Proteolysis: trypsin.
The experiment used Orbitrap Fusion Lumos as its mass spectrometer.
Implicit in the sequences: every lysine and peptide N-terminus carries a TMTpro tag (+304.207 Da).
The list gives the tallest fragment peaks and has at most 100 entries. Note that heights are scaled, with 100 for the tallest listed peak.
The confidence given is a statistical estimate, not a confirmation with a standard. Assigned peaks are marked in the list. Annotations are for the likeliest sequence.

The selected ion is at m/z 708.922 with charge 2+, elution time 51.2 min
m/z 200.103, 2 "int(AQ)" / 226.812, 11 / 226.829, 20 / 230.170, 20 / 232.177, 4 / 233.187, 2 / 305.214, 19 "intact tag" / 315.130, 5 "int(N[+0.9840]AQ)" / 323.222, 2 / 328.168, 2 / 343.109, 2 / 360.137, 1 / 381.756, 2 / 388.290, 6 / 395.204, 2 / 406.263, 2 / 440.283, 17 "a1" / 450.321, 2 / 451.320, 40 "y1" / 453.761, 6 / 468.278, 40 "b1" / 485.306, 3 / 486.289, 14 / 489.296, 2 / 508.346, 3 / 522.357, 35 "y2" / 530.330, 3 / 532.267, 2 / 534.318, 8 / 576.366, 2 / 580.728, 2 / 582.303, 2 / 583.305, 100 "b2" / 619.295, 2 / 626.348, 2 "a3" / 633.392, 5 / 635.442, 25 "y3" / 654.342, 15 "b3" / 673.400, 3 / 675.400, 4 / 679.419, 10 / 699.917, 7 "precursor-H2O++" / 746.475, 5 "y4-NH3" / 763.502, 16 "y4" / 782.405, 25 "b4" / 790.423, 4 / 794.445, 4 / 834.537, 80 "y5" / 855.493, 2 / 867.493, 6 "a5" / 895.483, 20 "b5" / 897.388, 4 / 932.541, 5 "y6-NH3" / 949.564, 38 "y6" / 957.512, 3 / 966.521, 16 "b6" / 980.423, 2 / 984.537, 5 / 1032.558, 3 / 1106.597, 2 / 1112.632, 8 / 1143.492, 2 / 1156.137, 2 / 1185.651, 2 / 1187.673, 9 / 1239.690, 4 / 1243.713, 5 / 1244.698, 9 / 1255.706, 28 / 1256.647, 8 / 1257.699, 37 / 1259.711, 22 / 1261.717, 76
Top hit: YN[+0.9840]AQLAK
P(correct): 99%
Explained intensity: 57%
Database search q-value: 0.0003
Order not fixed by the main ion series: none